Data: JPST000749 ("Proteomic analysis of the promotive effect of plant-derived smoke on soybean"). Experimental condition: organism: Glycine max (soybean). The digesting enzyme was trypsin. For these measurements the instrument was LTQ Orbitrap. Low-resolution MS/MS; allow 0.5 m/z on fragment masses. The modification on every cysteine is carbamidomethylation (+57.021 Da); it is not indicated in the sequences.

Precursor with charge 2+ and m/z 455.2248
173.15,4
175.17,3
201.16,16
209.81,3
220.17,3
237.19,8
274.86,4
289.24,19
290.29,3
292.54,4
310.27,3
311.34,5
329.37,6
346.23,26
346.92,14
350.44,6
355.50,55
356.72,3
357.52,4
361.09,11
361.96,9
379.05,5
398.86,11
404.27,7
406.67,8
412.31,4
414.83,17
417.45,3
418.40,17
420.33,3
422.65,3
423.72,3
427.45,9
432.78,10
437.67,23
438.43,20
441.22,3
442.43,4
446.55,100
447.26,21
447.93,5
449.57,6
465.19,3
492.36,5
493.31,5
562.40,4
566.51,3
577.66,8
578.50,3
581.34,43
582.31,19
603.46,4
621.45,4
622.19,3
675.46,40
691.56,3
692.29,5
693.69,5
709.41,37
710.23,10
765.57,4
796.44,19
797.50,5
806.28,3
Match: LSQYEGGR
Estimated probability: 95%
Next best: nothing close
PTMs: none
Cleavages seen: 6 of 7
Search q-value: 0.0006
Residues the ladder does not order: none
Matched peaks:
173.15,a2
175.17,y1
201.16,b2
289.24,y3
329.37,b3
346.23,y6-18^2
355.50,y6^2
398.86,y7^2
418.40,y4
446.55,precursor-18^2
492.36,b4
581.34,y5
582.31,y5 iso1
621.45,b5
709.41,y6
710.23,y6 iso1
796.44,y7
797.50,y7 iso1